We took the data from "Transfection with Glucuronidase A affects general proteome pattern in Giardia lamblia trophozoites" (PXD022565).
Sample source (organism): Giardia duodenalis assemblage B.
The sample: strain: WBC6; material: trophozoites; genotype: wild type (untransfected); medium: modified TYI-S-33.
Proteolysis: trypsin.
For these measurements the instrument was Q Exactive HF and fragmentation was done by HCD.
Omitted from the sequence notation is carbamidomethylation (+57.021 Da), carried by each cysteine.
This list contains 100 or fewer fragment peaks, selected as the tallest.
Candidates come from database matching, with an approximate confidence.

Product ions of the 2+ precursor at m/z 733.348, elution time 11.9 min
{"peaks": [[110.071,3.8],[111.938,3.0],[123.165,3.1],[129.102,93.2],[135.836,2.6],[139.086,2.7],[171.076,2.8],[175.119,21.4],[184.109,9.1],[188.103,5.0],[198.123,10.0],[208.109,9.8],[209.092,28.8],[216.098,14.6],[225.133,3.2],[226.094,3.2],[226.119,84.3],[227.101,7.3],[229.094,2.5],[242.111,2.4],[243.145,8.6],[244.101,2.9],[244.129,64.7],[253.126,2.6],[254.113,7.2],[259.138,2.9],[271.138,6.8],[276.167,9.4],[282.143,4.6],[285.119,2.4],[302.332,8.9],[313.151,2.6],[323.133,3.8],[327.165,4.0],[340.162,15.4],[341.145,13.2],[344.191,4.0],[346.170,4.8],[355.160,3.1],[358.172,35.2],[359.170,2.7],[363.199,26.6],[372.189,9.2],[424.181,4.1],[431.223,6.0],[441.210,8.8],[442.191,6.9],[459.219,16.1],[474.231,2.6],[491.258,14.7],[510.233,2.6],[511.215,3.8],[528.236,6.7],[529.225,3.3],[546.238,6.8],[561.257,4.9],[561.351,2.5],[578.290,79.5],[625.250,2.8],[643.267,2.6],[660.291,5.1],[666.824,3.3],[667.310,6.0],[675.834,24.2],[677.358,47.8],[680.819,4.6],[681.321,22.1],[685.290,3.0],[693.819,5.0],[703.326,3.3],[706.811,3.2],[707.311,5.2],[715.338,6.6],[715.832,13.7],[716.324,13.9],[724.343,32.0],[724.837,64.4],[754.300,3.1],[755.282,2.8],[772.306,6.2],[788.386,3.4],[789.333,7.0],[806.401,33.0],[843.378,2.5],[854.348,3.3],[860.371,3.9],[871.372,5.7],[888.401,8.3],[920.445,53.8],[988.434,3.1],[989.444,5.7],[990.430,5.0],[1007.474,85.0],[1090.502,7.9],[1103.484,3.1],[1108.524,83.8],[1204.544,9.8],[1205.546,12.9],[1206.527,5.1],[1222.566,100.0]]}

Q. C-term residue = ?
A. It is arginine (R).

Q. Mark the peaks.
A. 175.119: y1; 188.103: int(NT-CO); 216.098: int(NT); 226.119: b2-H2O; 227.101: b2-NH3; 243.145: int(KN); 244.129: b2; 259.138: y2-NH3; 276.167: y2; 340.162: b3-H2O; 341.145: b3-NH3; 344.191: int(KNT); 346.170: y3-NH3; 358.172: b3; 363.199: y3; 431.223: a4; 441.210: b4-H2O; 442.191: b4-NH3; 459.219: b4; 474.231: y4-NH3; 491.258: y4; 528.236: b5-H2O; 529.225: b5-NH3; 578.290: y5; 643.267: b6-NH3; 660.291: b6; 666.824: y12-H2O 2+; 675.834: y12 2+; 677.358: y6; 724.343: p-H2O 2+; 724.837: p-NH3 2+; 772.306: b7-NH3; 788.386: y7-H2O; 789.333: b7; 806.401: y7; 871.372: b8-NH3; 888.401: b8; 920.445: y8; 1007.474: y9; 1108.524: y10; 1205.546: y11-NH3; 1222.566: y11

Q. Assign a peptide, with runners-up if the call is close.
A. DKNTSNEVSQSTR - confident, 99%

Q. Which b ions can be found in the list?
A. b2, b3, b4, b6, b7 and b8.

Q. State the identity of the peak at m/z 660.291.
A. The ion observed at m/z 660.291 is b6. It represents the first 6 residues (DKNTSN), charge 1+.

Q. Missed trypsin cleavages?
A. 1, C-terminal to K2.